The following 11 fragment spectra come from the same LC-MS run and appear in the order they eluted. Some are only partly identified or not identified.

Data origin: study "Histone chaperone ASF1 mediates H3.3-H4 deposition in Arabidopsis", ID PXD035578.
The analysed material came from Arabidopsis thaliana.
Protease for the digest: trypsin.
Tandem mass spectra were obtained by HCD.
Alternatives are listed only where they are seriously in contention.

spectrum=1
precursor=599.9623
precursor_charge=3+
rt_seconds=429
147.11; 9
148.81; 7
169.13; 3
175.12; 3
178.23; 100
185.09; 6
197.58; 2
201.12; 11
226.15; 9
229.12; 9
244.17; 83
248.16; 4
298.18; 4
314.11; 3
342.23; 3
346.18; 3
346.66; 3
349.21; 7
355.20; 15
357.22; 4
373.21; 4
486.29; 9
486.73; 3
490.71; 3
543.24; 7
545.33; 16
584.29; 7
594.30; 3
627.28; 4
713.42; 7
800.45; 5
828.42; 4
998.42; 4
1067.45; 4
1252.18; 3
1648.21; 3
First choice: (+57.02)-RKHDDSSDSPAPVTTK
Match probability: 45%
Could also be: RK(+57.02)HDDSSDSPAPVTTK - 20%; RKH(+57.02)DDSSDSPAPVTTK - 5%
The site of the modification is ambiguous.
Peak labels for the first candidate:
147.11 y1+
248.16 y2+
298.18 internal PVT
342.23 b2+
346.66 b5-NH3++
349.21 y3+
357.22 y7++
490.71 b8-H2O++
543.24 b9++
545.33 y5+
594.30 b4+
627.28 b11++
713.42 y7+
800.45 y8+
998.42 b8+
1067.45 b9-H2O+

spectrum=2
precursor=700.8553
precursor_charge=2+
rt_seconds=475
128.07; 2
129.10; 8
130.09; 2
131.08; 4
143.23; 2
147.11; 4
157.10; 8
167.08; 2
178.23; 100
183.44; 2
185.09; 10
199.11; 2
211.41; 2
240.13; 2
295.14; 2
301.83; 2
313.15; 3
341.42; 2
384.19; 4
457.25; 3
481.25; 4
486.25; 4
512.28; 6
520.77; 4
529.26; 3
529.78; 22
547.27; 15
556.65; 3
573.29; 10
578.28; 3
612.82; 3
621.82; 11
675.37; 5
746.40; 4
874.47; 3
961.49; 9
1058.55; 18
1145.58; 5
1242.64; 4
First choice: SAPSPSQAKPSSEK
Match probability: 99%
Could also be: none in contention
Calculated monoisotopic mass: 1399.6943 Da | Error: +1.2 ppm | Explained intensity: 57%
Peak labels:
129.10 y1-H2O+
130.09 y1-NH3+
131.08 a2+
147.11 y1+
157.10 internal PS-CO
167.08 internal PS-H2O
185.09 internal PS
295.14 internal PSQ-H2O
313.15 internal PSQ
384.19 internal PSQA
481.25 y9++
512.28 internal PSQAK
520.77 y10-H2O++
529.26 y5-H2O+
529.78 y10++
547.27 y5+
573.29 y11++
612.82 y12-H2O++
621.82 y12++
675.37 y6+
746.40 y7+
874.47 y8+
961.49 y9+
1058.55 y10+
1145.58 y11+
1242.64 y12+

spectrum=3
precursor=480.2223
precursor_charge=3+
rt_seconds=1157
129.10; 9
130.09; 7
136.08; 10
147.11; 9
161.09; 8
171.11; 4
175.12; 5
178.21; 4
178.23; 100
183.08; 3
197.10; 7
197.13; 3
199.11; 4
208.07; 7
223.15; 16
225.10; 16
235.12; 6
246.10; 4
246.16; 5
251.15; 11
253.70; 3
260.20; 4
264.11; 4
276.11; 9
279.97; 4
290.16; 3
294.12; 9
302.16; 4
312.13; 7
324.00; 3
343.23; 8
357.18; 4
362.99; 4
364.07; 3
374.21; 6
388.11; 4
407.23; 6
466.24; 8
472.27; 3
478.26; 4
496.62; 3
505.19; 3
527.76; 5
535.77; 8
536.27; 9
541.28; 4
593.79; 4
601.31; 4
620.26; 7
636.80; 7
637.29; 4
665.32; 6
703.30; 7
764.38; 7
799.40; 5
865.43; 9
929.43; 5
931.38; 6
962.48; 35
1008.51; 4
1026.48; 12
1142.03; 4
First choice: TSSHPTYEEM(+15.99)IK
Match probability: 98%
Could also be: none in contention
Calculated monoisotopic mass: 1437.6446 Da | Error: +0.3 ppm | Explained intensity: 31%
Peak labels:
129.10 y1-H2O+
130.09 y1-NH3+
136.08 imm. Y
147.11 y1+
161.09 a2+
260.20 y2+
343.23 y3-CH4SO+
407.23 y3+
472.27 y4-CH4SO+
536.27 y4+
601.31 y5-CH4SO+
665.32 y5+
764.38 y6-CH4SO+
865.43 y7-CH4SO+
929.43 y7+
962.48 y8-CH4SO+
1026.48 y8+

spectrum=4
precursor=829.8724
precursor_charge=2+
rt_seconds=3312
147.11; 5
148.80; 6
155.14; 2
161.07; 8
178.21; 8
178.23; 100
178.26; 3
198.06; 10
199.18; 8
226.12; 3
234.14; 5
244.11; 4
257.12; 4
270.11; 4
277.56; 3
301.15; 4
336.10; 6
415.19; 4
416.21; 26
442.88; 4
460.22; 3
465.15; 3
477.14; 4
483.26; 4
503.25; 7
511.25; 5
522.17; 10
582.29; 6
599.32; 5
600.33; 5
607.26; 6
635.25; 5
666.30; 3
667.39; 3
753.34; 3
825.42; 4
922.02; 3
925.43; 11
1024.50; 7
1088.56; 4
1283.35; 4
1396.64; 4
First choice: (+57.02)-MM(+15.99)EGIVATSYSPGDK
Match probability: 35%
Could also be: (+57.02)-M(+15.99)MEGIVATSYSPGDK - 35%
The site of the modification is ambiguous.
Peak labels for the first candidate:
147.11 y1+
161.07 a1+
301.15 y3-H2O+
336.10 b2+
416.21 y4+
465.15 b3+
503.25 y5+
522.17 b4+
607.26 a5+
635.25 b5+
666.30 y6+
753.34 y7+
925.43 y9+
1024.50 y10+

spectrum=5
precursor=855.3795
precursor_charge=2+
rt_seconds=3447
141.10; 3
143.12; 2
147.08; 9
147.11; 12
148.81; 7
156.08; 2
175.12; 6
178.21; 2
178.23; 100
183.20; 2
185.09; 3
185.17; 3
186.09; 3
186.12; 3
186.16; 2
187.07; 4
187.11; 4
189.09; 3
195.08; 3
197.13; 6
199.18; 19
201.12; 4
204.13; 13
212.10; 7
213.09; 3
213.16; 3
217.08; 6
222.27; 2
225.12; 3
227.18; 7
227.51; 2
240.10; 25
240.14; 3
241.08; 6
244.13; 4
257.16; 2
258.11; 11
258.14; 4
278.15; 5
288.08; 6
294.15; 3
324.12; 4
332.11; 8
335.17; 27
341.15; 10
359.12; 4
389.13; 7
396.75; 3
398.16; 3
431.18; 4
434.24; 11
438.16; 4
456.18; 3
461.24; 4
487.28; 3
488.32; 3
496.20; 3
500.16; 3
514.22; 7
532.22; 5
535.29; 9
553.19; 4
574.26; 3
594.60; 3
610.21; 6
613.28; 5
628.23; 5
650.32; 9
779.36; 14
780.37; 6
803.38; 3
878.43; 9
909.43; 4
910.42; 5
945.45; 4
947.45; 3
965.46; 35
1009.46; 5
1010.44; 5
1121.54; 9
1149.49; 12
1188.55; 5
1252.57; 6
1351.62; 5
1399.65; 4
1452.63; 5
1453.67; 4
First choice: EQTDDGVSVEDTVMK(+57.02)
Match probability: 75%
Could also be: none in contention
Peak labels:
186.12 y1-H2O+
187.11 y1-NH3+
204.13 y1+
240.10 b2-H2O+
241.08 b2-NH3+
244.13 internal GVS
258.11 b2+
288.08 internal DDG
332.11 internal TDD
335.17 y2+
341.15 b3-H2O+
389.13 internal TDDG
431.18 internal SVED
434.24 y3+
456.18 b4-H2O+
535.29 y4+
628.23 b6-H2O+
650.32 y5+
779.36 y6+
878.43 y7+
947.45 y8-H2O+
965.46 y8+
1121.54 y10+
1351.62 y12+
1452.63 y13+

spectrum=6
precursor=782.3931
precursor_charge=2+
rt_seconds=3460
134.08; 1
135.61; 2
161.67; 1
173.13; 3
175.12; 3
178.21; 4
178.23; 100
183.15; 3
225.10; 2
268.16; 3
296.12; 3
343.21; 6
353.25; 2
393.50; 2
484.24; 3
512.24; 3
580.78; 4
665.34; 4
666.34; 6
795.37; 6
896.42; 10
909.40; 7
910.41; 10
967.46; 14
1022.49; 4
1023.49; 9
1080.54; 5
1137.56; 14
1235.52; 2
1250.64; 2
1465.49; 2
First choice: ESPLGLATES(+27.99)AHPAR
Match probability: 85%
Could also be: none in contention
Calculated monoisotopic mass: 1562.7689 Da | Error: +1.8 ppm | Explained intensity: 33%
Peak labels:
175.12 y1+
268.16 internal PLG
296.12 b3-H2O+
343.21 y3+
484.24 b5+
665.34 y13-H2O++
666.34 y6+
795.37 y7+
896.42 y8+
967.46 y9+
1080.54 y10+
1137.56 y11+
1250.64 y12+

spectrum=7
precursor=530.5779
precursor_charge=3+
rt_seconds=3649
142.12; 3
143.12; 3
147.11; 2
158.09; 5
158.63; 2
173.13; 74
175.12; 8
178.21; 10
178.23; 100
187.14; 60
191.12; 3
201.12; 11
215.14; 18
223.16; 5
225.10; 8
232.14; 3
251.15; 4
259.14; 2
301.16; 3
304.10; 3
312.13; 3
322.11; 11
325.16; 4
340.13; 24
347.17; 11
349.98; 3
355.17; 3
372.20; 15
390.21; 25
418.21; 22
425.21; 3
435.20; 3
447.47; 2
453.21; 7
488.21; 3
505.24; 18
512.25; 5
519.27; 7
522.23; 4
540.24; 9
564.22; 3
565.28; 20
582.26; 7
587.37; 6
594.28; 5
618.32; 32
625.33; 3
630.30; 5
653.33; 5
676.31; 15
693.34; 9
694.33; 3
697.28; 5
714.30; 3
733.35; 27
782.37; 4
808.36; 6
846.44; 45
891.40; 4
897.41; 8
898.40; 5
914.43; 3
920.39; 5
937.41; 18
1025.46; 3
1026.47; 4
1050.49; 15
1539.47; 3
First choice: SLDSHIEDQFAS(+27.99)GR
Match probability: 90%
Could also be: none in contention
Calculated monoisotopic mass: 1588.7118 Da | Error: +0.1 ppm | Explained intensity: 40%
Peak labels:
158.09 y1-NH3+
173.13 a2+
175.12 y1+
201.12 b2+
232.14 y2+
322.11 internal DSH-H2O
340.13 internal DSH
347.17 y3+
418.21 y4+
453.21 internal LDSH
512.25 a5+
522.23 b5-H2O+
540.24 b5+
565.28 y5+
594.28 y10++
625.33 a6+
653.33 b6+
676.31 y6-NH3+
693.34 y6+
782.37 b7+
808.36 y7+
897.41 b8+
920.39 y8-NH3+
937.41 y8+
1025.46 b9+
1050.49 y9+

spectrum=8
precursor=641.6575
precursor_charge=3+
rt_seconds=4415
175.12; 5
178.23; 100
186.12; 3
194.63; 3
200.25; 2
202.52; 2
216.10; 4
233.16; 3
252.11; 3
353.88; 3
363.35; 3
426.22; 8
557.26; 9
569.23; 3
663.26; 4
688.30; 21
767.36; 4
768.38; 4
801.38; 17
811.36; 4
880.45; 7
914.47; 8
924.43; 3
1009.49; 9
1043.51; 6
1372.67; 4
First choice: VVHNTSELELLMMHNR
Match probability: 99%
Could also be: none in contention
Calculated monoisotopic mass: 1921.9502 Da | Error: +0.2 ppm | Explained intensity: 43% | Source protein: Large ribosomal subunit protein eL32z (RPL32A, P49211) | Protein positions: 76-91
Peak labels:
175.12 y1+
216.10 internal NT
252.11 internal HN
426.22 y3+
557.26 y4+
688.30 y5+
767.36 b7+
801.38 y6+
880.45 b8+
914.47 y7+
1009.49 b9+
1043.51 y8+
1372.67 y11+

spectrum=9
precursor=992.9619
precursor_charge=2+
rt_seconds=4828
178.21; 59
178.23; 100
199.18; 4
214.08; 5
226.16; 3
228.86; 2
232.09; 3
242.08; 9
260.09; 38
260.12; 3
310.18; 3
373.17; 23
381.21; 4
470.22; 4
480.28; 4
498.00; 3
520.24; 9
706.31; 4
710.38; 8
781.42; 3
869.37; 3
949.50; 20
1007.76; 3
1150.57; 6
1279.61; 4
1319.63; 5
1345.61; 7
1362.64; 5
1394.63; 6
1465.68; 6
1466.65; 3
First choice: (+57.02)-SDLFADESNPAATEVAYK
Match probability: 70%
Could also be: none in contention
Peak labels:
232.09 a2+
242.08 b2-H2O+
260.09 b2+
310.18 y2+
373.17 b3+
381.21 y3+
470.22 internal PAATE
480.28 y4+
520.24 b4+
706.31 b6+
710.38 y6+
781.42 y7+
949.50 y9+
1150.57 y11+
1279.61 y12+
1394.63 y13+
1465.68 y14+

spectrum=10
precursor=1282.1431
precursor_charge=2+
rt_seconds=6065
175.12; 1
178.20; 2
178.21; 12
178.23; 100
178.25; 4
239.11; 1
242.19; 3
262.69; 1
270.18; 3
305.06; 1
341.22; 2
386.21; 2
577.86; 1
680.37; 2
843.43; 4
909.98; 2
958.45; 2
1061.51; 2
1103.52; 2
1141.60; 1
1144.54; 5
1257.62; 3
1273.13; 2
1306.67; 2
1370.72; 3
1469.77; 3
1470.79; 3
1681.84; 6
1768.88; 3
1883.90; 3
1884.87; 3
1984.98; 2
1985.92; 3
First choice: (+57.02)-IVATHTDSPDVLIWDVETQPNR
Match probability: 70%
Could also be: none in contention
Peak labels:
175.12 y1+
242.19 a2+
270.18 b2+
341.22 b3+
386.21 y3+
680.37 b6+
843.43 y7+
958.45 y8+
1061.51 y18++
1103.52 y19-NH3++
1144.54 y9+
1257.62 y10+
1273.13 precursor-H2O++
1306.67 b12+
1370.72 y11+
1469.77 y12+
1681.84 y14+
1768.88 y15+
1883.90 y16+
1984.98 y17+

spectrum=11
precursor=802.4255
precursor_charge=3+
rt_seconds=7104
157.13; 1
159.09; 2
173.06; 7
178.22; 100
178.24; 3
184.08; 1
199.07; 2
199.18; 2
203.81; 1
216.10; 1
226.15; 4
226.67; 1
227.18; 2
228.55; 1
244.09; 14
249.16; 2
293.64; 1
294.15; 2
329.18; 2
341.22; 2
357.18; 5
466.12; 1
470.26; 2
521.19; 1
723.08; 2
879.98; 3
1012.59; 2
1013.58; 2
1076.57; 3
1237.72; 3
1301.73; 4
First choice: DGAILLFNGSDPKPVSIWTVM(+15.99)K selected as M+1
Match probability: 85%
Could also be: none in contention
Calculated monoisotopic mass: 2403.2508 Da | Explained intensity: 23%
Peak labels:
159.09 imm. W
173.06 b2+
216.10 a3+
244.09 b3+
294.15 y2+
329.18 a4+
357.18 b4+
470.26 b5+
1076.57 y9+
1301.73 y11+